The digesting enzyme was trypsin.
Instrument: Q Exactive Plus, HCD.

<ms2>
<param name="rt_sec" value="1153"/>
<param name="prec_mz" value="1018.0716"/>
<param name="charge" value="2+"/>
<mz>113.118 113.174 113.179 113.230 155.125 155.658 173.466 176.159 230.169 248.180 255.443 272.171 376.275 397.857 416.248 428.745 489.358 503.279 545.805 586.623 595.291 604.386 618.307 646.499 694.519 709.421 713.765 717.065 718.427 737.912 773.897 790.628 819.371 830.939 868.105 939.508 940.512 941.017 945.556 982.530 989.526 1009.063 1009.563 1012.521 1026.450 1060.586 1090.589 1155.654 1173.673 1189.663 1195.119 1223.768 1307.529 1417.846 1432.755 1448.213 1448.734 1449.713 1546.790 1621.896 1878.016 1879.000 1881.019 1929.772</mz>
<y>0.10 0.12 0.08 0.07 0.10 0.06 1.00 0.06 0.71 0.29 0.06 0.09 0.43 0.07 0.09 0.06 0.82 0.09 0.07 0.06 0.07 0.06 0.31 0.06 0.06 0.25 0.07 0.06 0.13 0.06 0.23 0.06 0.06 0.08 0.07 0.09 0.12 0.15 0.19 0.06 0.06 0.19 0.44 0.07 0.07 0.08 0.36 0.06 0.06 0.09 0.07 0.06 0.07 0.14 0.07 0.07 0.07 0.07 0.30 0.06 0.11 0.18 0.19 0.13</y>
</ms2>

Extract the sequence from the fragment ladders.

Precursor record: m/z 1018.0716 | charge 2+ | neutral mass 2034.129 Da.

y ladder, read from the C-terminal end, beginning with water plus a proton (19.018):
y1 376.275: +357.257 = K(+229.16)
y2 489.358: +113.083 = L/I
y3 604.386: +115.028 = D
y4 718.427: +114.041 = N
y6 945.556: +227.129 = possibly A + R, or L/I + N, or Q + V
y7 1060.586: +115.030 = D
y8 1417.846: +357.260 = K(+229.16)
The last y ion falls 617.29 short of MH+, which corresponds to a stretch that the mass alone does not identify

Starting from a proton (1.007), the b series reads from the N-terminus:
b1 416.248: +415.241 = W with the terminal +229.16
b2 503.279: +87.031 = S
b3 618.307: +115.028 = D
b5 1090.589: +472.282 = possibly D + K(+229.16)
b6 1189.663: +99.074 = V
b ion 1546.790: +357.127 = a stretch that the mass alone does not identify
Last b ion to MH+ minus water: 470.34 = possibly K(+229.16) + L/I

Across the two ladders, b 1189.663 to the complement of y 718.427: 128.05 = Q

The matching peptide is (tmt)-WSDK(tmt)DVQNDIK(tmt); 2034.135 Da is its calculated mass. These steps cannot tell L from I.

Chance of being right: 99%
Labelled peaks: cleaved tag 230.169, y1 376.275, b1 416.248, y2 489.358, b2 503.279, b5++ 545.805, y3 604.386, b3 618.307, y8++ 709.421, y4 718.427, b9++ 773.897, y6 945.556, prec-H2O++ 1009.063, prec-NH3++ 1009.563, y7 1060.586, b5 1090.589, b6 1189.663, y8 1417.846, b9 1546.790